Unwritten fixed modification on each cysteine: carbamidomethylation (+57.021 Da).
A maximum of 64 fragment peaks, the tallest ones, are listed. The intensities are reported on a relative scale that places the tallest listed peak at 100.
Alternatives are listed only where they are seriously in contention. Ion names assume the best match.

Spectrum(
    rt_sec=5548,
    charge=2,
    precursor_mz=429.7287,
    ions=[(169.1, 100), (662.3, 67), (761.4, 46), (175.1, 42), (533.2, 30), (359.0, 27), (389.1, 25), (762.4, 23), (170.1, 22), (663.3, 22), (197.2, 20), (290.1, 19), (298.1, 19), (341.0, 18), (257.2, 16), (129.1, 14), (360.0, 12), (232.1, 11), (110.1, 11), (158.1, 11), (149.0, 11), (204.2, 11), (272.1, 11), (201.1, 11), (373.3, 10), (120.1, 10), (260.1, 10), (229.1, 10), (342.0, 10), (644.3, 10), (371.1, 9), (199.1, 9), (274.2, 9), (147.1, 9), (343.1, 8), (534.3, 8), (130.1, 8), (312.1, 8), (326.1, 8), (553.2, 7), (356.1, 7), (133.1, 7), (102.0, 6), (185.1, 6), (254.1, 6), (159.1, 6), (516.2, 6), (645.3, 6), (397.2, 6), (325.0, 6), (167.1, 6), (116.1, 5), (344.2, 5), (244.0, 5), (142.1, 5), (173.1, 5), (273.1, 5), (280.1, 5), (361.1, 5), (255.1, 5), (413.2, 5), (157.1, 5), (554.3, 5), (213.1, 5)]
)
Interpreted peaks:
169.1 → a2
662.3 → y5
761.4 → y6
175.1 → y1
533.2 → y4
762.4 → y6 M+1
663.3 → y5 M+1
197.2 → b2
298.1 → a3
257.2 → y2-17
158.1 → y1-17
373.3 → y3
644.3 → y5-18
274.2 → y2
534.3 → y4 M+1
326.1 → b3
356.1 → y3-17
516.2 → y4-17
157.1 → y1-18
Possible identities: {"PVECVVR": 0.99}
PTMs: only the fixed ones; Chemical formula: C36H63N11O11S; From protein: Phosphoribosylaminoimidazole-succinocarboxamide synthase (purC, P0A7D9); Location: 88-94; Protein's organism: Escherichia coli; Observed mass: 857.443 Da; Specificity: one end was not made by the enzyme; Order not fixed by the main ion series: none

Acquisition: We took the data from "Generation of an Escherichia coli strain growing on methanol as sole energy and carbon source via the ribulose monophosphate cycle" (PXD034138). This one is from Escherichia coli. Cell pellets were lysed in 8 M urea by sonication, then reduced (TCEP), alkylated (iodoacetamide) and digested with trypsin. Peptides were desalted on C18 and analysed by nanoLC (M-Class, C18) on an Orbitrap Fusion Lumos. Sample conditions: material: cells. The peptides come from proteins digested with trypsin. Analysis was carried out on Orbitrap Fusion Lumos. Expect fragment mass errors of up to 0.5 m/z.